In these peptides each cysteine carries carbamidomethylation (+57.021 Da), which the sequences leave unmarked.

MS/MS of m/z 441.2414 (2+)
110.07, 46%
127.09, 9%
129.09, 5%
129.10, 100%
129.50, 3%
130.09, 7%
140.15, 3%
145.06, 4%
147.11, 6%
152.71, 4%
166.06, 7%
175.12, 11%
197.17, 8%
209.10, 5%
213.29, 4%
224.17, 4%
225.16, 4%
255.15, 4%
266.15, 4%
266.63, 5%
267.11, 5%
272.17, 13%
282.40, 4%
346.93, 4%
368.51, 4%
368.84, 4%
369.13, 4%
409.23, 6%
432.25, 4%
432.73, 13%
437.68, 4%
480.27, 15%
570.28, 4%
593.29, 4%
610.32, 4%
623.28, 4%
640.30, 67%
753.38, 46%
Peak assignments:
mz,ion
110.07,Imm-H
175.12,y1
209.10,AH internal
224.17,b2-H2O
225.16,b2-NH3
255.15,y2-NH3
272.17,y2
369.13,CAH internal
409.23,y3
432.73,prec-NH3²⁺
480.27,y4
593.29,b5-NH3
610.32,b5
623.28,y5-NH3
640.30,y5
753.38,y6
Proposed sequence: KLCAHPR, probability 99%
Error: -2.1 ppm
Intensity explained: 55%
Backbone bonds with an ion: 6 of 6
From protein: Testis-expressed protein 264 homolog (Tex264, E9Q137)
Species: Mus musculus
Order not shown by the fragments: none

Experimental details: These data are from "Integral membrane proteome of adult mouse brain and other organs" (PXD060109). Derived from Mus musculus. Proteins were proteolysed with trypsin.